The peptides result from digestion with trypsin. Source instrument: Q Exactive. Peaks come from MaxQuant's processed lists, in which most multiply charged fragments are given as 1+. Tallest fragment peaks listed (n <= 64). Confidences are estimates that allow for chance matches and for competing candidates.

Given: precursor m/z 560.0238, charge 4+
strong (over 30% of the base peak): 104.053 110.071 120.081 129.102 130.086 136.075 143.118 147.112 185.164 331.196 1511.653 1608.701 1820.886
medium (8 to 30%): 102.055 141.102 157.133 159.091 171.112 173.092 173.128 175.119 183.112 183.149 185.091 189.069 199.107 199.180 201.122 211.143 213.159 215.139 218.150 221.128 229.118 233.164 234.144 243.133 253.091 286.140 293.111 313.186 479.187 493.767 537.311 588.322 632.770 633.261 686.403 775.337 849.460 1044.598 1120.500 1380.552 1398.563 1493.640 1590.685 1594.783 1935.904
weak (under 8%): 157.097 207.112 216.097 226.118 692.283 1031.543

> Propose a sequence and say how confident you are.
{"MGIDPEHDWVAHYEILPSK": "99%"}

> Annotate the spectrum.
102.06 immonium E | 104.05 immonium M | 110.07 immonium H | 129.10 y1-H2O | 130.09 y1-NH3 | 136.08 immonium Y | 143.12 int(GI-CO) | 147.11 y1 | 157.10 y3-H2O^2+ | 159.09 immonium W | 171.11 int(GI) | 183.15 int(LP-CO) | 185.09 int(PS) | 189.07 b2 | 201.12 int(ID-CO) | 211.14 int(LP) | 215.14 int(EI-CO) | 229.12 int(ID) | 234.14 y2 | 243.13 int(EI) | 253.09 int(HD) | 286.14 int(GID) | 293.11 int(YE) | 313.19 y3-H2O | 331.20 y3 | 479.19 int(DPEH) | 493.77 y8^2+ | 686.40 y6 | 849.46 y7 | 1594.78 y13 | 1820.89 y15 | 1935.90 y16

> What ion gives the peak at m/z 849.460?
m/z 849.460 = y7; the last 7 residues (YEILPSK), charge 1+.

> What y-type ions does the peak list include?
y1, y2, y3, y6, y7, y8, y13, y15 and y16.

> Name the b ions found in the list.
b2.